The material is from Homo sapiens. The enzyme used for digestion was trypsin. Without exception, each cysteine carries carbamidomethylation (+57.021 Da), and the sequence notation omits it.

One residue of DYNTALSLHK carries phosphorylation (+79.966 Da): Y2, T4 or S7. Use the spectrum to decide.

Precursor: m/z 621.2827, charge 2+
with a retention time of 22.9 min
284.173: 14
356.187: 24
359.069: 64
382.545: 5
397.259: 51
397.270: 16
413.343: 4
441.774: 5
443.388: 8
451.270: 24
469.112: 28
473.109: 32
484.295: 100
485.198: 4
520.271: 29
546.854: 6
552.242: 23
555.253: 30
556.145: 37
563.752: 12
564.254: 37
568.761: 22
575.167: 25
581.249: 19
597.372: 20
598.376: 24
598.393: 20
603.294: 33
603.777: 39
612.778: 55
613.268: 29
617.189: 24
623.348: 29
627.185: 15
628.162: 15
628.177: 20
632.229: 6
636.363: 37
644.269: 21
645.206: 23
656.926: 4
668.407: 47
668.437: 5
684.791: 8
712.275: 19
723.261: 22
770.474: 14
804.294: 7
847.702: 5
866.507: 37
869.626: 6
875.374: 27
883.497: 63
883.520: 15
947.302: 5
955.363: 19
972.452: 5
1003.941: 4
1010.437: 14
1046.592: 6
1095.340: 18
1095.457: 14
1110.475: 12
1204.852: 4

With the modification at Y2, the peptide reads DY(ph)NTALSLHK. ion(s): b(2) at 359.069, b(3) at 473.109 and y(8) at 883.497 | fits: Y2 | does not fit: T4. Compatible with b(2) at 359.069, y(4) at 484.295 and y(8) at 883.497: Y2. Not compatible: S7.

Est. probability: 0.99
Fragment ions:
| m/z | ion |
|---|---|
| 284.173 | y(2) |
| 359.069 | b(2) |
| 397.259 | y(3) |
| 451.270 | int(LSLH) |
| 473.109 | b(3) |
| 484.295 | y(4) |
| 555.253 | y(9)-NH3++ |
| 556.145 | b(4)-H2O |
| 597.372 | y(5) |
| 612.778 | prec-NH3++ |
| 627.185 | b(5)-H2O |
| 628.162 | b(5)-NH3 |
| 668.407 | y(6) |
| 883.497 | y(8) |
| 1095.457 | b(9) |